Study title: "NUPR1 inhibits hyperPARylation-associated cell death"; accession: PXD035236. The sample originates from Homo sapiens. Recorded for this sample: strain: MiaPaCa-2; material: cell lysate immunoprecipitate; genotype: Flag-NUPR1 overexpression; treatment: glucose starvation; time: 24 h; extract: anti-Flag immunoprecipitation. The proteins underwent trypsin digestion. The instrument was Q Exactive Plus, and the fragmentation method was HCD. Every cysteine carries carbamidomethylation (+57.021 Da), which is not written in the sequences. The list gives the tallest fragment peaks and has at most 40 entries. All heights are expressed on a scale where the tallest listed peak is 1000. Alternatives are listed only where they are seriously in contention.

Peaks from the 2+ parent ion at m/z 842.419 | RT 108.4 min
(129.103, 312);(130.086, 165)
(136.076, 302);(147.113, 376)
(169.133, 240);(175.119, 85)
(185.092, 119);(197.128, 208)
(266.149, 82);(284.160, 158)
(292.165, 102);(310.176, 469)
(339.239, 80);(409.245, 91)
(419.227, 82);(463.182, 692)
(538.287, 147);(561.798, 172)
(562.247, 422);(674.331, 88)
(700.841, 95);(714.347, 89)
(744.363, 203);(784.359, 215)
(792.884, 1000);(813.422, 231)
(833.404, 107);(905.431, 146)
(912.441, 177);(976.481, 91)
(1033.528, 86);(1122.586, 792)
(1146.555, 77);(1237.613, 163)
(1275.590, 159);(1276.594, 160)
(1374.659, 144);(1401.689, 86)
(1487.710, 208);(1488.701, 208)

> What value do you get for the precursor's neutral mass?
1682.823 Da, i.e. (m/z − 1.00728) × 2.

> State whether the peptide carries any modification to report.
No, there is none to report.

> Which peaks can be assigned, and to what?
792.884 [y13++]; 1122.586 [y9]; 463.182 [PSYD internal]; 310.176 [y2]; 562.247 [b5]; 147.113 [y1]; 129.103 [y1-H2O]; 136.076 [imm Y]; 169.133 [a2]; 784.359 [y6]; 197.128 [b2]; 1487.710 [y12]; 1488.701 [y12 13C]; 744.363 [y12++]; 912.441 [y7]; 561.798 [y9++]; 130.086 [y1-NH3]; 1237.613 [y10]; 1276.594 [b11 13C]; 1275.590 [b11]; 284.160 [b3]; 538.287 [y4]; 1374.659 [b12]; 185.092 [PS internal]; 292.165 [y2-H2O]; 700.841 [y11++]; 409.245 [y3]; 714.347 [PLKMDE internal]; 266.149 [b3-H2O]; 339.239 [PLK internal]; 1146.555 [b10]

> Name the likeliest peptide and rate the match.
VPSYDPLKMDEVYK
Estimated confidence: high, 99%

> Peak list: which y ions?
y1, y2, y3, y4, y6, y7, y9, y10, y11, y12 and y13.

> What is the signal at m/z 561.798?
The peak at m/z 561.798 is the ion y9++, which here means the last 9 residues (PLKMDEVYK), charge 2+.